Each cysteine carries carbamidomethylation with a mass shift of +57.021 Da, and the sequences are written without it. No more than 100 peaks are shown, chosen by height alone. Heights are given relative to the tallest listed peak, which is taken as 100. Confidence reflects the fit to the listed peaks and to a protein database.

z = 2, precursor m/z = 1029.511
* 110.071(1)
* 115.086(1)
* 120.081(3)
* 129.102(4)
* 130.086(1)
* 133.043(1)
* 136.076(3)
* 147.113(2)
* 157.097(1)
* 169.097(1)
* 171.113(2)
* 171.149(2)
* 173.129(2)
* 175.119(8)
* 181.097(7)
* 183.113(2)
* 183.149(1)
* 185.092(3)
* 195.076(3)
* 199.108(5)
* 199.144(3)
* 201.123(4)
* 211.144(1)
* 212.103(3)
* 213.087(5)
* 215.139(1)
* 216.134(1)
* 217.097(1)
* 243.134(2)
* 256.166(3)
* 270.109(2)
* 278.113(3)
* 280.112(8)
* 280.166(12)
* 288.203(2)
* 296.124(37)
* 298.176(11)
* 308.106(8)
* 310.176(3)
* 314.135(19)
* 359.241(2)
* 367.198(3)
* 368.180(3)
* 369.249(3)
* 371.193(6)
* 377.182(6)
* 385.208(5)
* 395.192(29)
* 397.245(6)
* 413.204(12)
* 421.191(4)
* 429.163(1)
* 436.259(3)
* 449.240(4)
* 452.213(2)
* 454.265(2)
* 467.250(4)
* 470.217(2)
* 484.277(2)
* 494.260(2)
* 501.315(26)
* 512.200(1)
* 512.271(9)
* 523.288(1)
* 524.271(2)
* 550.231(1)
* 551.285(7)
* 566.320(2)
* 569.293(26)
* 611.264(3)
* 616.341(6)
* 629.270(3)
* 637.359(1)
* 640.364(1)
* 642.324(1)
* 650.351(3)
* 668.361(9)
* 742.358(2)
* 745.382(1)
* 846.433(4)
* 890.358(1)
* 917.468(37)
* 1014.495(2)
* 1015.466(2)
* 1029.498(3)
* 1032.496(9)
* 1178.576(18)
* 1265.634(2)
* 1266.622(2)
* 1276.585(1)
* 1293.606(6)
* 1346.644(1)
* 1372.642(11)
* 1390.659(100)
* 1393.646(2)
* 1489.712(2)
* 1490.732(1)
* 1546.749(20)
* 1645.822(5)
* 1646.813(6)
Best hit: DPTVVGVPNFN[+0.9840]ATEDAAALR
Confidence: fairly confident, 85%
Next best: DPTVVGVPN[+0.9840]FNATEDAAALR (doubtful, 10%)
The site of the modification is ambiguous.
Modifications: deamidation on N11
Molecular formula: C89H140N24O32
Calculated mass: 2057.0065 Da
Intensity explained: 79%
Cleavages seen: 16 of 19
Interpreted peaks under the best match: imm F at 120.081, internal-VG-CO at 129.102, internal-VG at 157.097, internal-PT-CO at 171.113, internal-VV-CO at 171.149, internal-TV-CO at 173.129, y1 at 175.119, internal-PT-H2O at 181.097, internal-TV-H2O at 183.113, a2 at 185.092, b2-H2O at 195.076, internal-PT at 199.108, internal-VV at 199.144, internal-TV at 201.123, internal-PN at 212.103, b2 at 213.087, internal-VVG at 256.166, internal-PTV-H2O at 280.166, y2 at 288.203, b3-H2O at 296.124, internal-PTV at 298.176, b3 at 314.135, y3 at 359.241, a4 at 385.208, b4-H2O at 395.192, internal-PTVV at 397.245, b4 at 413.204, internal-PTVVG at 454.265, a5 at 484.277, b5-H2O at 494.260, y5 at 501.315, b5 at 512.271, b6-H2O at 551.285, b6 at 569.293, y6 at 616.341, a7 at 640.364, b7-H2O at 650.351, b7 at 668.361, y7 at 745.382, y8 at 846.433, y9 at 917.468, y10-NH3 at 1015.466, y10 at 1032.496, y12-NH3 at 1276.585, y12 at 1293.606, y13-H2O at 1372.642, y13 at 1390.659, y15 at 1546.749, y16 at 1645.822, y16 isotope at 1646.813

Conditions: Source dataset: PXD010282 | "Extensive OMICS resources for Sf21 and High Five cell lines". Species listed for the study: Spodoptera frugiperda and Trichoplusia ni. Conditions of this sample: strain: Sf21; material: cells; extract: tryptic peptides, high pH reversed-phase prefractionated; method: MaxQuant Andromeda peak list, HCD FTMS. The digesting enzyme was trypsin. Processing: isotope clusters collapsed and converted to charge 1; other peaks left as measured.